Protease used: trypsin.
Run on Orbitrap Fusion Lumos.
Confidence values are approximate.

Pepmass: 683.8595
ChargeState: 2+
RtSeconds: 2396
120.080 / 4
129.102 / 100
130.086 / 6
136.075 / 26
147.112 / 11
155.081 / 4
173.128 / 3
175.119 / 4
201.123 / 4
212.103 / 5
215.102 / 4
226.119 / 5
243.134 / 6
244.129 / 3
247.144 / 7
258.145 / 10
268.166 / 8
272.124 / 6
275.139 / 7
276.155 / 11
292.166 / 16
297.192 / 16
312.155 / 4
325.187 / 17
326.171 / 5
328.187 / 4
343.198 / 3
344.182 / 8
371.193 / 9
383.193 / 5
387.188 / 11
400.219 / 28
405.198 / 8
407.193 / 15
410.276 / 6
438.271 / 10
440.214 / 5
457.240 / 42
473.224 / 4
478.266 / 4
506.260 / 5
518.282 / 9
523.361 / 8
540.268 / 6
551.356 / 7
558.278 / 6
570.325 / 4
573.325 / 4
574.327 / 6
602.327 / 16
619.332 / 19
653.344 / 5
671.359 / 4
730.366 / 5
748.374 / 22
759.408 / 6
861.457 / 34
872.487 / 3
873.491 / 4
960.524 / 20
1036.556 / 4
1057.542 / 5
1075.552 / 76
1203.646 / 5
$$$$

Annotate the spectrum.
129.102 [y1-18], 130.086 [y1-17], 136.075 [Y immonium], 147.112 [y1], 215.102 [int. DV], 243.134 [int. LE], 244.129 [int. KD], 258.145 [y2-18], 275.139 [b2-17], 276.155 [y2], 292.166 [b2], 326.171 [int. LET-18], 328.187 [int. DVL], 343.198 [int. KDV], 344.182 [int. LET], 387.188 [y3-18], 405.198 [y3], 407.193 [b3], 473.224 [int. ETLE], 478.266 [a4], 506.260 [b4], 518.282 [y4], 602.327 [y10^2+], 619.332 [y5], 861.457 [y7], 960.524 [y8], 1057.542 [y9-18], 1075.552 [y9], 1203.646 [y10]

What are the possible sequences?
1. YKDVLETLEEK 99%

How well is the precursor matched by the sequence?
Theoretical m/z = 683.8587, thus error = +1.2 ppm.